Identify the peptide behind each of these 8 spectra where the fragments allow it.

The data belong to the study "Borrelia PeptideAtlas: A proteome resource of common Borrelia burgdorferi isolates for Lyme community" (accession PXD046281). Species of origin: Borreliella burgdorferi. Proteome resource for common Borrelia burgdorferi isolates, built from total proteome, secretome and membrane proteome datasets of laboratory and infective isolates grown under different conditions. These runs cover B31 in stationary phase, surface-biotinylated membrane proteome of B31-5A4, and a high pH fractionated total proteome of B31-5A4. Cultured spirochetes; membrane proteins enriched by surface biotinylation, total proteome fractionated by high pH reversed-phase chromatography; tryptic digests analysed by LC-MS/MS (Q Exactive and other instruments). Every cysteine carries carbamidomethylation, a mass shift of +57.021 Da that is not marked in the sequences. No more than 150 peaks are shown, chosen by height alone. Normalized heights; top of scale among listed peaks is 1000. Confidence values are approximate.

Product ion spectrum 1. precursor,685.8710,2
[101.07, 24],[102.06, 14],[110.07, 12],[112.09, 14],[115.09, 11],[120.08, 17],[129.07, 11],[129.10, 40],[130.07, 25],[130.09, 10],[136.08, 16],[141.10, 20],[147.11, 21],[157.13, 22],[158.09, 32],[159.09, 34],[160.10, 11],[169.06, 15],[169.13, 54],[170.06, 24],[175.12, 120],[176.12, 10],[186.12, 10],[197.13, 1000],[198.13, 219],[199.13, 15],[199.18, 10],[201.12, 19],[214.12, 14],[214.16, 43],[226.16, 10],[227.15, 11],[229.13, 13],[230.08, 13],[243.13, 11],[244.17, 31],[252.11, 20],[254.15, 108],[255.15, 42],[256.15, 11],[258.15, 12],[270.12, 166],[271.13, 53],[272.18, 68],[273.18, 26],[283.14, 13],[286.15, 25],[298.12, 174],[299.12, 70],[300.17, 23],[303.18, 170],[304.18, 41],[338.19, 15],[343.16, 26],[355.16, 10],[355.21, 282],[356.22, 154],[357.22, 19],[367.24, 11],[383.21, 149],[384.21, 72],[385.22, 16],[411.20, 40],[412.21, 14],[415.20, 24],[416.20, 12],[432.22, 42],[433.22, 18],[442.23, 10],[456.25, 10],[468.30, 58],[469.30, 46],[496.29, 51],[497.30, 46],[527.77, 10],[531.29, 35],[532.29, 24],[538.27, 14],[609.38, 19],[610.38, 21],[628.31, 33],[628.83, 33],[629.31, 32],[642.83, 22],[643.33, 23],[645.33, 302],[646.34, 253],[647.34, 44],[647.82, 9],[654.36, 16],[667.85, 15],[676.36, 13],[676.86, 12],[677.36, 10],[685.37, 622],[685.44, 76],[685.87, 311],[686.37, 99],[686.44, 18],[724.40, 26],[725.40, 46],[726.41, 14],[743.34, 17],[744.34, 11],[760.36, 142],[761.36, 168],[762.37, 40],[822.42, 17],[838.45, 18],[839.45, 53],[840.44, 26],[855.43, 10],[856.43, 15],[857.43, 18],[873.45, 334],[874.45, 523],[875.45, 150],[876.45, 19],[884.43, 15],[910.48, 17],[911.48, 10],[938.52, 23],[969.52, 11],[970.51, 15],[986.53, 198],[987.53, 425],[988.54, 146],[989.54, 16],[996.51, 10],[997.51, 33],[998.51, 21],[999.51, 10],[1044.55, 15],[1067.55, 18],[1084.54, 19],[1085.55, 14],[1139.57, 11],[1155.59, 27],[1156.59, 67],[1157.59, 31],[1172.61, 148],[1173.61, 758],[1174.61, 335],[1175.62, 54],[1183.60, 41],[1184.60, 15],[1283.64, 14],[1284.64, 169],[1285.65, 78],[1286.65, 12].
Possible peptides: no peptide assigned

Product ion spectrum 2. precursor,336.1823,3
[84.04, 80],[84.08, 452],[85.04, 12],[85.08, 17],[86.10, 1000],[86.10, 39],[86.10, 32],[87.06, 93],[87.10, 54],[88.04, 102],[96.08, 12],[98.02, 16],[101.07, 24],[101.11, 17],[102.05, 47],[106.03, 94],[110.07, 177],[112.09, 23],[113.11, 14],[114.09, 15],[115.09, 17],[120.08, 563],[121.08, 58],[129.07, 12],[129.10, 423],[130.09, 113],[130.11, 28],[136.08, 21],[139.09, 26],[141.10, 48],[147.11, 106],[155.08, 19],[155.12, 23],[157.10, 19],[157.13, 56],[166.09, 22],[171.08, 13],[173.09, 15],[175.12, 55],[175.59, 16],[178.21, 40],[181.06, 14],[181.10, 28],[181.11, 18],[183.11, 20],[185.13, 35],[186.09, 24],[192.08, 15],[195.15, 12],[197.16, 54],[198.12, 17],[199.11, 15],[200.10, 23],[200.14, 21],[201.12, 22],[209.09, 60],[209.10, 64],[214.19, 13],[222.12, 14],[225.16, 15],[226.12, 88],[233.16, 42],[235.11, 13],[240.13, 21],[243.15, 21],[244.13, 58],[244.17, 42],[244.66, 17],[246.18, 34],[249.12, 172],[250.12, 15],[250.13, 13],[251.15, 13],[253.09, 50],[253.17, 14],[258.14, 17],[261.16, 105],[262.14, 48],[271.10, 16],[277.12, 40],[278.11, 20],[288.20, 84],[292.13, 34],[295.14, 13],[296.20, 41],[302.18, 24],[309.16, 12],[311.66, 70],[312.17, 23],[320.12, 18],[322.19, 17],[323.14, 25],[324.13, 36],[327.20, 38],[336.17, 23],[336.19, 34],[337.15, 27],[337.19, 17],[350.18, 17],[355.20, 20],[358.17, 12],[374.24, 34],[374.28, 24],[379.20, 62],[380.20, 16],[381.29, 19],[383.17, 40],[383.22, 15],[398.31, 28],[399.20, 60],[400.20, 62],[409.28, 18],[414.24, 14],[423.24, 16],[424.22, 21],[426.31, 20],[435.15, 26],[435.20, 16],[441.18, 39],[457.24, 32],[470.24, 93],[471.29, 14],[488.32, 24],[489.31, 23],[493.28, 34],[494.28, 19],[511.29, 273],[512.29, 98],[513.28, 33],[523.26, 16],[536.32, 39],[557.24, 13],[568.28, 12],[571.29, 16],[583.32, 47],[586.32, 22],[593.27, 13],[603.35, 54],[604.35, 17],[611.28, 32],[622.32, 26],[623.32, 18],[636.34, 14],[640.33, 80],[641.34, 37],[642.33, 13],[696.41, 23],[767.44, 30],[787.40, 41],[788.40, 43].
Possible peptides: unidentified

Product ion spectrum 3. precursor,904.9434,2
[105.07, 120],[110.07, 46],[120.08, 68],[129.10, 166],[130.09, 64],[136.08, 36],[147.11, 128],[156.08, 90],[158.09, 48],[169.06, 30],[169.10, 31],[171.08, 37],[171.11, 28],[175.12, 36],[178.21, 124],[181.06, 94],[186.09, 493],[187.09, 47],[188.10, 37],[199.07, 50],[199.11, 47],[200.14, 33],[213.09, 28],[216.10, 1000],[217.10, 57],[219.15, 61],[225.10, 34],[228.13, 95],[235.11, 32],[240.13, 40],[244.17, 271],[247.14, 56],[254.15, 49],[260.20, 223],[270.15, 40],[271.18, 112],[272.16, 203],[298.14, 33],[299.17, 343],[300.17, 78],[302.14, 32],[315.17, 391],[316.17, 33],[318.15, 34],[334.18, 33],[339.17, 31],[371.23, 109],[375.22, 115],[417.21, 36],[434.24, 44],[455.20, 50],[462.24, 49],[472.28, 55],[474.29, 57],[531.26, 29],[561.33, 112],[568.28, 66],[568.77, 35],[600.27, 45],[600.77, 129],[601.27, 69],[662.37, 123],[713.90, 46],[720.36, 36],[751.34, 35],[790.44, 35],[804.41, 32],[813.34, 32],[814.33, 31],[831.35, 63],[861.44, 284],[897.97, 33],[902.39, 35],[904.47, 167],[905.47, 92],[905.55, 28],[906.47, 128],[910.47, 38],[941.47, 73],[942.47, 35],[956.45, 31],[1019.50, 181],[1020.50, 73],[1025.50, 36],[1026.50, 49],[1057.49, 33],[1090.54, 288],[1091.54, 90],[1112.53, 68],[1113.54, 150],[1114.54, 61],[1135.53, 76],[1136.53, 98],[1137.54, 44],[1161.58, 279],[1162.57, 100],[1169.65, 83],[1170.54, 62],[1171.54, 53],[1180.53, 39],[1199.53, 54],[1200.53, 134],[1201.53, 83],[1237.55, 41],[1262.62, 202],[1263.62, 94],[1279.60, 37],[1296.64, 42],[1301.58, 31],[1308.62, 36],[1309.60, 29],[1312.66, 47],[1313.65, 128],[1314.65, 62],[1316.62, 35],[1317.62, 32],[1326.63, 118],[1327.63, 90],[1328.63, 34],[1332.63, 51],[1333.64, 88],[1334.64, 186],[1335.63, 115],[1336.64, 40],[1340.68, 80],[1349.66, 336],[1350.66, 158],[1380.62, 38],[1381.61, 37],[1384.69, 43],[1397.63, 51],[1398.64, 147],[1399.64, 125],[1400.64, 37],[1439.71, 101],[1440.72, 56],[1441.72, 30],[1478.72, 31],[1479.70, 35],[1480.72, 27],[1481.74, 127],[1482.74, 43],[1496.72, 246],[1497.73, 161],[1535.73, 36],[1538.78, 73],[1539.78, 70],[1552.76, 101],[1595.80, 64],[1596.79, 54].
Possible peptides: no peptide assigned

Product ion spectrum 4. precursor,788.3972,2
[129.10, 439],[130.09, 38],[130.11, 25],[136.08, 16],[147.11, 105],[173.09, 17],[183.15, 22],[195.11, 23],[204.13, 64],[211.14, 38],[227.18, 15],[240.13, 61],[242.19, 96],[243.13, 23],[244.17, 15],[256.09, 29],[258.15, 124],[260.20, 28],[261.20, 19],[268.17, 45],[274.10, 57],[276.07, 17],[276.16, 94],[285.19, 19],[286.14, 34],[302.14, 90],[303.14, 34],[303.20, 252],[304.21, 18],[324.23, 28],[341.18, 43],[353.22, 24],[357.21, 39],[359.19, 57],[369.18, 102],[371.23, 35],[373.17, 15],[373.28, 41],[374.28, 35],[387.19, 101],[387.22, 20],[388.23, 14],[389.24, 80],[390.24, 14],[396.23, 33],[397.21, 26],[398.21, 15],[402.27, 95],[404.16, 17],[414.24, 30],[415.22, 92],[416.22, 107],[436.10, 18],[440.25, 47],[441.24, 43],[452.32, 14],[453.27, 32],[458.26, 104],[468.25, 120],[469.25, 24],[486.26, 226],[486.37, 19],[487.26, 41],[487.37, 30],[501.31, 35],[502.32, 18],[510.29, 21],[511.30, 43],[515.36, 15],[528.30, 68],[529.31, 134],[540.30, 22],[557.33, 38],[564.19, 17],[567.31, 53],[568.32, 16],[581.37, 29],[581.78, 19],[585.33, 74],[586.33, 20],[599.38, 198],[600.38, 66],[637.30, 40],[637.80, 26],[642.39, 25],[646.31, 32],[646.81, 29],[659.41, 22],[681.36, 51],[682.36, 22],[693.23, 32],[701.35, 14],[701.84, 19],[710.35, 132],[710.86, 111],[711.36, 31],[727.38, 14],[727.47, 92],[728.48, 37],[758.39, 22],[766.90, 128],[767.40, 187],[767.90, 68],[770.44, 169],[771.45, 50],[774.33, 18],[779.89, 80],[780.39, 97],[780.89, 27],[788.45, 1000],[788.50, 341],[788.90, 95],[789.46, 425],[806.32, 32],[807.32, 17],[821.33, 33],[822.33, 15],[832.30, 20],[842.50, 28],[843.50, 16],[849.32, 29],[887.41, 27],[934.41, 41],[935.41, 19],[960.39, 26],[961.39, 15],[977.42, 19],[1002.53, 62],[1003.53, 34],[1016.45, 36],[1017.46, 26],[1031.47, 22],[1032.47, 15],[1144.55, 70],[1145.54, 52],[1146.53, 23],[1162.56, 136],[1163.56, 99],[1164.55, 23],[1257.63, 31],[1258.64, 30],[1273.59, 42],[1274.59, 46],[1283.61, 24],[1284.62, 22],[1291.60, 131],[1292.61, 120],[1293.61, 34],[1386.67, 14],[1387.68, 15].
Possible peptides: no reliable match

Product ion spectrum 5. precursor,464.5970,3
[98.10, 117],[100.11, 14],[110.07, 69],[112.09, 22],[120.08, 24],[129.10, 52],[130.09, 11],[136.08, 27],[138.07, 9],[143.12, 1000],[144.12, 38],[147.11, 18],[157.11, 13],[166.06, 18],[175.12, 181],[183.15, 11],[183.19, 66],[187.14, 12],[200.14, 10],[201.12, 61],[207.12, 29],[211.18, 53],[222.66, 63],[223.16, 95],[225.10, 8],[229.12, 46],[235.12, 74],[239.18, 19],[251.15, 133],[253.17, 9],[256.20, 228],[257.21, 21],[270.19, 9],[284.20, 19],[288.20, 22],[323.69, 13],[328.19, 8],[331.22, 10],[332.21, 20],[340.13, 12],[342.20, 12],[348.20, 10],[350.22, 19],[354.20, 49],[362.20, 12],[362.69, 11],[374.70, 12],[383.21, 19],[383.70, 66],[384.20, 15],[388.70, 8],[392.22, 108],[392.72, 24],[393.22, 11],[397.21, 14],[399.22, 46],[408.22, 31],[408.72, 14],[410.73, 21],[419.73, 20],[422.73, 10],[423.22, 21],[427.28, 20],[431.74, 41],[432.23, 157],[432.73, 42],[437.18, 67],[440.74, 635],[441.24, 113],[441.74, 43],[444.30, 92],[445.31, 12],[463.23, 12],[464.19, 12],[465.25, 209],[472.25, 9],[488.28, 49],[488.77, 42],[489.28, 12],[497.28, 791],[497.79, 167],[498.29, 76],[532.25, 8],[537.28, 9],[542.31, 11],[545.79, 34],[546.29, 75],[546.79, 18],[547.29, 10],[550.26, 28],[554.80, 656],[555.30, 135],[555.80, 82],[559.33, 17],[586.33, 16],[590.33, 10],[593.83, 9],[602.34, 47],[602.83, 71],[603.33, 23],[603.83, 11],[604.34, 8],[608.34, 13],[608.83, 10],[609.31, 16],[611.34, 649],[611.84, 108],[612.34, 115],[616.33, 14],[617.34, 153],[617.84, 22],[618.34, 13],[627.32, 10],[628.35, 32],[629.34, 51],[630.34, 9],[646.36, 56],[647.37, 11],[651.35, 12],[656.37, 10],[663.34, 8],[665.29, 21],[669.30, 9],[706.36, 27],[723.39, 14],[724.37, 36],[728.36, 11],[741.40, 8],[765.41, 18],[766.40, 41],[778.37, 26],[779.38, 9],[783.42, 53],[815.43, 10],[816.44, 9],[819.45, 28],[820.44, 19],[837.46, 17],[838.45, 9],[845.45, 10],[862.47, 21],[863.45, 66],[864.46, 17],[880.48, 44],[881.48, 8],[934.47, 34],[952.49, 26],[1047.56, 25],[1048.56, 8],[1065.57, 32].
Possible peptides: unknown

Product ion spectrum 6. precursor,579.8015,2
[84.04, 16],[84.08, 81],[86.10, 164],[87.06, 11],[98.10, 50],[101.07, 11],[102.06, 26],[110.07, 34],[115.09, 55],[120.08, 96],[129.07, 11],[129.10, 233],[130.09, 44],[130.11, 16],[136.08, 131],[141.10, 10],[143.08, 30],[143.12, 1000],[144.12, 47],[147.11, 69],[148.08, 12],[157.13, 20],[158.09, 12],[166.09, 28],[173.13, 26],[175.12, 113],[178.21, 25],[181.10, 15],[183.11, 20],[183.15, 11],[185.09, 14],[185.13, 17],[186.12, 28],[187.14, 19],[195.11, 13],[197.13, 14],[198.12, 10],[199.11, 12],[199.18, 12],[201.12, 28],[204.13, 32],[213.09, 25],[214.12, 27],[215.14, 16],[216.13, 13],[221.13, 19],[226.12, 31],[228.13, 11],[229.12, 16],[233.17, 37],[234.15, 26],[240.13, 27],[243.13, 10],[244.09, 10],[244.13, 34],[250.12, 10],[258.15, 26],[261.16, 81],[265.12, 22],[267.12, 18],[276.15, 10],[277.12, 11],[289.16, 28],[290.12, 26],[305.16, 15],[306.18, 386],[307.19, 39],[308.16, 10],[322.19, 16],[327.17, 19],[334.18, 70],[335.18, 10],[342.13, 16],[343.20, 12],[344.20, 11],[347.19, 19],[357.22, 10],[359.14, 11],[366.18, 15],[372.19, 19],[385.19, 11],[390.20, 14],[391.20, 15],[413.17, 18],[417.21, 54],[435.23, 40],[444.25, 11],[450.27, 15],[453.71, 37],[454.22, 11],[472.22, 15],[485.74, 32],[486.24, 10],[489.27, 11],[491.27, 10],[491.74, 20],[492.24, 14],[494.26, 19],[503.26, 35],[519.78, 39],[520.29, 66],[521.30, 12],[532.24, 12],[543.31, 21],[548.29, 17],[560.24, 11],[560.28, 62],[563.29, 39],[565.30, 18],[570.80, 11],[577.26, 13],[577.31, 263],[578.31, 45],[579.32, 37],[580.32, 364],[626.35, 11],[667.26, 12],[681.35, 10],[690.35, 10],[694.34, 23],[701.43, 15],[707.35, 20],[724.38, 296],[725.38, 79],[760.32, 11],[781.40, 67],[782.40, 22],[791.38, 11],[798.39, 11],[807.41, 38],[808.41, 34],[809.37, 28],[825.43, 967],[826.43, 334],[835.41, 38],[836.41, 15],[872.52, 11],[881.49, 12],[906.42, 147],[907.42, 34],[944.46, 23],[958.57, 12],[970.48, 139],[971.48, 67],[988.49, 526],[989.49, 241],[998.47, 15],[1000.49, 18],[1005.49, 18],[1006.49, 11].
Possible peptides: not identified

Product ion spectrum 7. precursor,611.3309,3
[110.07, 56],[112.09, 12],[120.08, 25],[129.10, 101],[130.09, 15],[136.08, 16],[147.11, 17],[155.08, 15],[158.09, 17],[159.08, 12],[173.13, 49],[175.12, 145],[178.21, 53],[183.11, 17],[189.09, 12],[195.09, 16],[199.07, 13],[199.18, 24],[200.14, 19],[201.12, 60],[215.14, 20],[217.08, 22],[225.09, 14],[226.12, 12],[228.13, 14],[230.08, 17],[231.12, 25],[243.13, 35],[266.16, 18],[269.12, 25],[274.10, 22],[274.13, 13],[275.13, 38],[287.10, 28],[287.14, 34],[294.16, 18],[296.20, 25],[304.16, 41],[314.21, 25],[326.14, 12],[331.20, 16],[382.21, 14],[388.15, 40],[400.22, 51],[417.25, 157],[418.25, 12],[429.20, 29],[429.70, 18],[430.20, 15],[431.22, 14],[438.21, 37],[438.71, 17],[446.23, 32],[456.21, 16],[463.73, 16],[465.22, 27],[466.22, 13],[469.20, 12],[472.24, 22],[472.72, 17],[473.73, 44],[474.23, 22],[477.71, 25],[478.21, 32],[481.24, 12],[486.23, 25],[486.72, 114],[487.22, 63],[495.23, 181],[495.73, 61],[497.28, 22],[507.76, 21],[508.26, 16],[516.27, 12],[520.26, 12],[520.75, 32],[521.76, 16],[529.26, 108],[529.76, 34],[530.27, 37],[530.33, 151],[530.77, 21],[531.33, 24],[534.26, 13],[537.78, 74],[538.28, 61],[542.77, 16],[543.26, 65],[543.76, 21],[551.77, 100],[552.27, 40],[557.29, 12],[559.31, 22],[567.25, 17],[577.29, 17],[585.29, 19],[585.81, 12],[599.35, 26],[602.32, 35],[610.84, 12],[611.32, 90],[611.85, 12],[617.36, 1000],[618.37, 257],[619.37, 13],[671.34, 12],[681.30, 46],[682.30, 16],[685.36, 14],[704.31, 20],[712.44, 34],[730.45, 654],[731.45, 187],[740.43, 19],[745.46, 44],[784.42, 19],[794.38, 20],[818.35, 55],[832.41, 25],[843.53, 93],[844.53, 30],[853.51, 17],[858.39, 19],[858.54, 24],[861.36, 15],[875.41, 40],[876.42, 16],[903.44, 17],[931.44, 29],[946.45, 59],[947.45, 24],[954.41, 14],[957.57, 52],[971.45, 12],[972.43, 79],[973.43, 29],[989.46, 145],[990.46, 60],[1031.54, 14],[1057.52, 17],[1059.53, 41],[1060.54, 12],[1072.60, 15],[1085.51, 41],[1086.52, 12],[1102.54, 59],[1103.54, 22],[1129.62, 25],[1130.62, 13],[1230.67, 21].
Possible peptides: not identified

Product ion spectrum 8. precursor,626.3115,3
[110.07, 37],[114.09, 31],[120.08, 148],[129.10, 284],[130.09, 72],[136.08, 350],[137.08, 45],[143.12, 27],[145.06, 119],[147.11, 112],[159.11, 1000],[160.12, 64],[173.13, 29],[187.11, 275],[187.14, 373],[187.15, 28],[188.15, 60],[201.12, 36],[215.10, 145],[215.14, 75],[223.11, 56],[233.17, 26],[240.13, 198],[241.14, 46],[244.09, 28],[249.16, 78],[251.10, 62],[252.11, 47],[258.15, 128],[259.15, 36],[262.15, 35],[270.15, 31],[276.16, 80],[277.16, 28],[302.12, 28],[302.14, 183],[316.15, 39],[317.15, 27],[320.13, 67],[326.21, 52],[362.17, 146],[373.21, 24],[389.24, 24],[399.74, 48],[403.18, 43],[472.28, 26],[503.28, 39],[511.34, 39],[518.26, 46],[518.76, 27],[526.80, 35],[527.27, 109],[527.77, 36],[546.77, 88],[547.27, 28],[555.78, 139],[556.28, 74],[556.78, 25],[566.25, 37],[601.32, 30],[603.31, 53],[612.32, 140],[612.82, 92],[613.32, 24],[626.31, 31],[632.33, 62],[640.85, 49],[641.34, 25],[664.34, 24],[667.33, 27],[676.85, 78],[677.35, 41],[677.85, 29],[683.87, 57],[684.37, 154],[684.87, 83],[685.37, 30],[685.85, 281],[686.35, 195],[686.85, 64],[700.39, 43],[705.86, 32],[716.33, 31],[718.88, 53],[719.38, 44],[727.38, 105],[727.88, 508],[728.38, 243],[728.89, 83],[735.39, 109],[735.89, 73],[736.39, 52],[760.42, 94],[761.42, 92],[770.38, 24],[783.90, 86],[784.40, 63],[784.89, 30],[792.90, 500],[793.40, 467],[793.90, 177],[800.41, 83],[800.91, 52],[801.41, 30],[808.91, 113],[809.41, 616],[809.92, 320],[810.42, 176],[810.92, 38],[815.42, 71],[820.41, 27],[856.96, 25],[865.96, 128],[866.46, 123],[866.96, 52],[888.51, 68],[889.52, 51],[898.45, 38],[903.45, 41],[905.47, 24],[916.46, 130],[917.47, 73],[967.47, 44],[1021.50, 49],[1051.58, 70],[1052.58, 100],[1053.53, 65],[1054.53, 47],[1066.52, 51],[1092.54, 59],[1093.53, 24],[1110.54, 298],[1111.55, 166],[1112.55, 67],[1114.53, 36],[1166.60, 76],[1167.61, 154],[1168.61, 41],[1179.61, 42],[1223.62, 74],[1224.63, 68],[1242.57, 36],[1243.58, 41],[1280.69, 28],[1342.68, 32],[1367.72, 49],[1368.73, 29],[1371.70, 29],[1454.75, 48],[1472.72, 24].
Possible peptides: {"(ac)-N(deam)TS(ph)FVLIVLIS(ph)LPEK picked at isotope +1": 0.40, "(ac)-N(deam)T(ph)S(ph)FVLIVLISLPEK picked at isotope +1": 0.40, "(ac)-N(deam)T(ph)SFVLIVLIS(ph)LPEK picked at isotope +1": 0.15}
Ion assignments (first sequence): 147.11 y1, 276.16 y2, 373.21 y3, 187.11 y3++, 809.41 y13++, 1110.54 b9, 1223.62 b10, 129.10 y1-H2O, 130.09 y1-NH3, 258.15 y2-H2O, 760.42 y13-H3PO4++, 800.41 b7-H3PO4, 1092.54 b9-H2O, 120.08 F immonium, 259.15 y2-H2O 13C, 277.16 y2 13C, 801.41 b7-H3PO4 13C, 809.92 y13++ 13C, 810.42 y13++ 13C2, 810.92 y13++ 13C3, 1093.53 b9-H2O 13C, 1111.55 b9 13C, 1112.55 b9 13C2, 1224.63 b10 13C